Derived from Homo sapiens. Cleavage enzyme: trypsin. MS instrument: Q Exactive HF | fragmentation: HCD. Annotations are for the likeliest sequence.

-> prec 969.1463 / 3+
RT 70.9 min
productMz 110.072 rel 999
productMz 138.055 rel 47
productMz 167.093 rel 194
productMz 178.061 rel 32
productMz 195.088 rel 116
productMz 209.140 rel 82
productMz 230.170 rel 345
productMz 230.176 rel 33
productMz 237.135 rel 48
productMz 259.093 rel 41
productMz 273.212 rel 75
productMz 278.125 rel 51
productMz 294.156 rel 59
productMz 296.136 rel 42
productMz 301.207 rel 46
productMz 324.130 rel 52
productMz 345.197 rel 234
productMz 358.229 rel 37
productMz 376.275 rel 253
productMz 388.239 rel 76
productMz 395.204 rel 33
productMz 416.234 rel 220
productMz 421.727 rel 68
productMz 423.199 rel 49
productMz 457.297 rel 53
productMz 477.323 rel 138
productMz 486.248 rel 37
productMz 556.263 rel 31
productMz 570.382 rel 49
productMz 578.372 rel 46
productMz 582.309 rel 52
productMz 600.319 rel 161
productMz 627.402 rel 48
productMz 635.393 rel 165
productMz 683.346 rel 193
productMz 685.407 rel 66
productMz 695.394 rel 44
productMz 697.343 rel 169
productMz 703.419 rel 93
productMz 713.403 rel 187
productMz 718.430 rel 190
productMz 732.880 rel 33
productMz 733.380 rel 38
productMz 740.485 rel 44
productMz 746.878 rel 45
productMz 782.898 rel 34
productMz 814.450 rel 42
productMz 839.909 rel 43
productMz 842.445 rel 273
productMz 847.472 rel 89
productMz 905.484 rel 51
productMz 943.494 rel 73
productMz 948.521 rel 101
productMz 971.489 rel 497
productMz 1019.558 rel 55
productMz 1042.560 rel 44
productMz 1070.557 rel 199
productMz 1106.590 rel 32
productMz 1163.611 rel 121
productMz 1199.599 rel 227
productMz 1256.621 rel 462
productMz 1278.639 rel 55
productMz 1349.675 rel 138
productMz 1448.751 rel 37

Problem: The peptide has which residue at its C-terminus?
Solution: Residue: lysine (K).

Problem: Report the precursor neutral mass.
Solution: Neutral mass = 3 × (m/z − 1.00728) = 2904.417 Da.

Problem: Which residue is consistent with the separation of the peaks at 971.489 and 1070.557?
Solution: The two peaks differ by 99.068; this matches valine (V), residue mass 99.068.

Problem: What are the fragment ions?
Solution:
110.072	immonium H
167.093	GH-CO internal
195.088	GH internal
209.140	HV-CO internal
230.170	whole tag
237.135	HV internal
259.093	EE internal
294.156	GHV internal
324.130	EGH internal
345.197	b1
376.275	y1
388.239	a2
416.234	b2
423.199	VEGH internal
477.323	y2
556.263	PSLEE internal
578.372	y3
582.309	b4-H2O
600.319	b4
635.393	y4
685.407	a5
695.394	b5-H2O
697.343	b11^2+
713.403	b5
718.430	y5-CH4SO
746.878	b12^2+
814.450	a6
839.909	b14^2+
842.445	b6
847.472	y6-CH4SO
943.494	a7
948.521	y7-CH4SO
971.489	b7
1019.558	y8-CH4SO
1042.560	a8
1070.557	b8
1106.590	y9-CH4SO
1163.611	y10-CH4SO
1199.599	b9
1256.621	b10
1278.639	y11-CH4SO
1349.675	y12-CH4SO
1448.751	y13-CH4SO

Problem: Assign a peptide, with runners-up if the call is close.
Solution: (+229.16)-DAPSLEEVEGHVADGSATEM(+15.99)GTTK(+229.16) (firm)

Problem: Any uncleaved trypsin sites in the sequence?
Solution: No.

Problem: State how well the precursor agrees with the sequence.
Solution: Error in ppm: +3.7 (calculated m/z 969.1428).

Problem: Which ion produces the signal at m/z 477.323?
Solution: The ion observed at m/z 477.323 is y2. It represents the last 2 residues (TK), charge 1+.

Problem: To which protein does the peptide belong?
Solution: Condensin complex subunit 2 (NCAPH, Q15003), residues 186 to 209.